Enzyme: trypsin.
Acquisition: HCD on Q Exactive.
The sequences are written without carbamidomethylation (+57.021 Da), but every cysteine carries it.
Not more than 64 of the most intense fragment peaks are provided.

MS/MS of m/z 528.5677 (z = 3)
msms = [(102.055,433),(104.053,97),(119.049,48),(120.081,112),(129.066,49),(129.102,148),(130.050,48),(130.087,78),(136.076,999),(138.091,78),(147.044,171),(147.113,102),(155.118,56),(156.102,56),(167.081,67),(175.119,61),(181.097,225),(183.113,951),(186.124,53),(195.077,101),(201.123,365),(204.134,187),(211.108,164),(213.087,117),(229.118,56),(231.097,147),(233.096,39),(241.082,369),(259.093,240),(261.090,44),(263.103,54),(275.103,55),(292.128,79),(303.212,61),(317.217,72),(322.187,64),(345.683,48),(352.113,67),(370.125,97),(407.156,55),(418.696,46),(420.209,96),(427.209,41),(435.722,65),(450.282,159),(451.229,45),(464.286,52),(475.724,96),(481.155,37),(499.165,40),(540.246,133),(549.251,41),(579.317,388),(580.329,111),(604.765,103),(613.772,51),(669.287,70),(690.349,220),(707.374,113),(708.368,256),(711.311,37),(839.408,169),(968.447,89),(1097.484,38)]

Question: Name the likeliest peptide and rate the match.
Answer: EVEEEEMEEFRK
Estimated confidence: secure

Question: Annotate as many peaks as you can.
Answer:
- a1, 102.06
- imm. M, 104.05
- imm. F, 120.08
- y1-H2O, 129.10
- y1-NH3, 130.09
- y1, 147.11
- a2, 201.12
- b2-H2O, 211.11
- b2, 229.12
- y2, 303.21
- y5-H2O²⁺, 345.68
- y6²⁺, 420.21
- y3, 450.28
- y7-H2O²⁺, 475.72
- y8-H2O²⁺, 540.25
- y8²⁺, 549.25
- y9-H2O²⁺, 604.77
- y9²⁺, 613.77
- y10-H2O²⁺, 669.29
- y5-H2O, 690.35
- y5, 708.37
- y6, 839.41
- y7, 968.45
- y8, 1097.48